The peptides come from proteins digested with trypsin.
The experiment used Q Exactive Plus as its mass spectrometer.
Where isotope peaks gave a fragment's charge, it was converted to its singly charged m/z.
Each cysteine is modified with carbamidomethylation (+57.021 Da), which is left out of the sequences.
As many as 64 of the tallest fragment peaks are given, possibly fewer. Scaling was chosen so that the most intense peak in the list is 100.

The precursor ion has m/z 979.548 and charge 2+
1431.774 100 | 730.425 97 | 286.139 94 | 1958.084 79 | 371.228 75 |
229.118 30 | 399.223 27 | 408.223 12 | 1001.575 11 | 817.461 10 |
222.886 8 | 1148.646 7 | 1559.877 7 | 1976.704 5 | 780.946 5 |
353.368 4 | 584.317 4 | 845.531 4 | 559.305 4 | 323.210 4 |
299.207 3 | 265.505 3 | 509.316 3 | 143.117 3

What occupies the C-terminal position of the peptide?
Lysine (K)

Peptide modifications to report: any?
None to report.

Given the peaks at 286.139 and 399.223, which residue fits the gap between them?
Gap of 113.084 observed, consistent with residue mass 113.084 for leucine or isoleucine (L/I).

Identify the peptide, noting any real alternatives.
VEGIKPWFALSPPKGGFK
How sure: 0.99

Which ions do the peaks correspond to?
1431.774 y13; 730.425 y7; 286.139 b3; 1958.084 parent; 371.228 a4; 229.118 b2; 399.223 b4; 408.223 y4; 1001.575 y10; 817.461 y8; 1148.646 y11; 1559.877 y14; 584.317 int(PPKGGF); 559.305 int(KPWF); 323.210 int(PPK); 299.207 int(GIK)

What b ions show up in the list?
b2, b3 and b4.

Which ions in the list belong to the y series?
y4, y7, y8, y10, y11, y13 and y14.

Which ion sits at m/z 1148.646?
Assignment for m/z 1148.646: y11, i.e. the last 11 residues (FALSPPKGGFK), charge 1+.

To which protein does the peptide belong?
Large ribosomal subunit protein uL30 (rpl30p, A0A060HK13), residues 113 to 130.